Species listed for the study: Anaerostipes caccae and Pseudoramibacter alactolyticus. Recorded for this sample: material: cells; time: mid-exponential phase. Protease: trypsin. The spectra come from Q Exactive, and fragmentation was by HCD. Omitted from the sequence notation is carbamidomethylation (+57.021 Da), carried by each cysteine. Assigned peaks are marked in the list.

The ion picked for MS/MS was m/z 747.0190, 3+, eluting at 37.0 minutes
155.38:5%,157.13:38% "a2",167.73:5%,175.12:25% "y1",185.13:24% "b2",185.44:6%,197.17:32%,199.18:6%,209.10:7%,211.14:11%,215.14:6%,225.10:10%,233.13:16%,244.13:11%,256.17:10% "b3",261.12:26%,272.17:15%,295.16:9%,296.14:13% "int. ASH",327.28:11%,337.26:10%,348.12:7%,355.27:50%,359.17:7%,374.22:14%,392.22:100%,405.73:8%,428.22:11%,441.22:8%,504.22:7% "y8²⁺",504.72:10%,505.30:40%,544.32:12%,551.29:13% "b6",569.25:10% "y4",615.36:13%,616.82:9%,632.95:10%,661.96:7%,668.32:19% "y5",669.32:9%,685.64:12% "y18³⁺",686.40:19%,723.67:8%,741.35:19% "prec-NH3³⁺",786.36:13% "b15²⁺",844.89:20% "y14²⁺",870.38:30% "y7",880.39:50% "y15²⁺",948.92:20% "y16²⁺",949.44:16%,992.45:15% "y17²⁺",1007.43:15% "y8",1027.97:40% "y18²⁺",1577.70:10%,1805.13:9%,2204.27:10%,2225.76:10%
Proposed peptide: AIASHALNIFGDHSDVYACR with a sodium ion in place of a proton (+21.982 Da); the site is not settled
Certainty: highly likely
Protein: Pyruvate:ferredoxin oxidoreductase (nifJ, B0MBA7)
Position in protein: 115-134
Species: Anaerostipes caccae